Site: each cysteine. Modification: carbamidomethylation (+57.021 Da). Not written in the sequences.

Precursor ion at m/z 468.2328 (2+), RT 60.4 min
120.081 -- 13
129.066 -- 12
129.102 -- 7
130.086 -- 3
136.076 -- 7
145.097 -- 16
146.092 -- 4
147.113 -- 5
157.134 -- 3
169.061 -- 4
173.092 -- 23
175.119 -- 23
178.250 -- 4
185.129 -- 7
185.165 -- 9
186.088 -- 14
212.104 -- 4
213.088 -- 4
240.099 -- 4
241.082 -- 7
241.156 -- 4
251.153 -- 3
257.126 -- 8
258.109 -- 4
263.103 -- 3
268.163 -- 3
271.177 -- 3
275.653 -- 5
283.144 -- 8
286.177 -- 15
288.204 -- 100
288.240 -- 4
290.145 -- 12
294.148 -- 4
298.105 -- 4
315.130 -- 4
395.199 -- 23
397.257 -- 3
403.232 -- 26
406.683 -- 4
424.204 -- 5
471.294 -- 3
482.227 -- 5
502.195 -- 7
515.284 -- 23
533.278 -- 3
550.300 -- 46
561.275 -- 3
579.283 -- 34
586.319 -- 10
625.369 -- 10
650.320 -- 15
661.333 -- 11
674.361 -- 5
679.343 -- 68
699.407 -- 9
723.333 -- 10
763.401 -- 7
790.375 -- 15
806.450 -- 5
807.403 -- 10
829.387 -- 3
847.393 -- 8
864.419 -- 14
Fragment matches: y2 at 288.204, y5 at 679.343, y4 at 550.300, y3 at 403.232, y6-H2O 2+ at 395.199, y1 at 175.119, y6-NH3 at 790.375, GQ internal at 186.088, y7 at 864.419, immonium F at 120.081, b2 at 129.066, y5-H2O at 661.333, y6 at 807.403, b3 at 257.126, y7-NH3 at 847.393, y4 2+ at 275.653, y7-NH3 2+ at 424.204, QE internal at 258.109, b3-NH3 at 240.099, GQE internal at 315.130, FD internal at 263.103, y2-NH3 at 271.177, y4-NH3 at 533.278
Best match: AGQEFDLR
P(correct): 0.99
Formula: C40H62N12O14; Theoretical neutral mass: 934.4508 Da; Precursor error: +0.2 ppm; Intensity explained: 57%; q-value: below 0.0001; Measured neutral mass: 934.451 Da; Order not fixed by the main ion series: none

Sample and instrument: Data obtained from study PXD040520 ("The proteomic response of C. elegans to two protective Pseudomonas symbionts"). Species sampled: Caenorhabditis elegans. Conditions of this sample: material: whole body; genotype: wild type; treatment: Escherichia coli OP50 (control); time: 12 h post L4 (young adult); medium: peptone-free medium plates. Proteolytic enzyme: trypsin. Spectra were acquired by HCD fragmentation; the instrument was Orbitrap Fusion Lumos.